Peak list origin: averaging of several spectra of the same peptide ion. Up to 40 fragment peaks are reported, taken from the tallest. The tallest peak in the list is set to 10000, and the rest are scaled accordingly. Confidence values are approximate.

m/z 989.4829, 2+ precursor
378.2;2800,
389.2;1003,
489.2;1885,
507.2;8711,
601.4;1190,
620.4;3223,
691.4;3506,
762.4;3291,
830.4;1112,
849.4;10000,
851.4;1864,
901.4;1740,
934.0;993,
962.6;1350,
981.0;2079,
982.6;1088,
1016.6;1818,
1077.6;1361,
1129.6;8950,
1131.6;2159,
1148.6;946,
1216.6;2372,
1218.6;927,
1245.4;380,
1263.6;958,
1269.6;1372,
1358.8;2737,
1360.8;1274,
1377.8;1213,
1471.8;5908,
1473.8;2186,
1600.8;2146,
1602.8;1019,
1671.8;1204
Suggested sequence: (ac)-AFAGVLNDADISAALEAC(cam)K
Confidence: 99%
Mods: acetylation on the N-terminus and carbamidomethylation on C18 | Molecular formula: C85H136N22O30S | Cleavages seen: 13 of 18
Ion assignments:
ion	m/z
y3	378.2
b4	389.2
y4-H2O	489.2
y4	507.2
b6	601.4
y5	620.4
y6	691.4
y7	762.4
b8	830.4
y8	849.4
b9	901.4
y9	962.6
b10	1016.6
y10	1077.6
b11	1129.6
y11-NH3	1131.6
y11	1148.6
b12	1216.6
y12	1263.6
b13-H2O	1269.6
b14	1358.8
y13	1377.8
b15	1471.8
y14-NH3	1473.8
b16	1600.8
b17	1671.8

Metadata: organism=Danio rerio. Fragmentation type: CID. Fragments were measured at unit resolution, so match them within 0.5 m/z.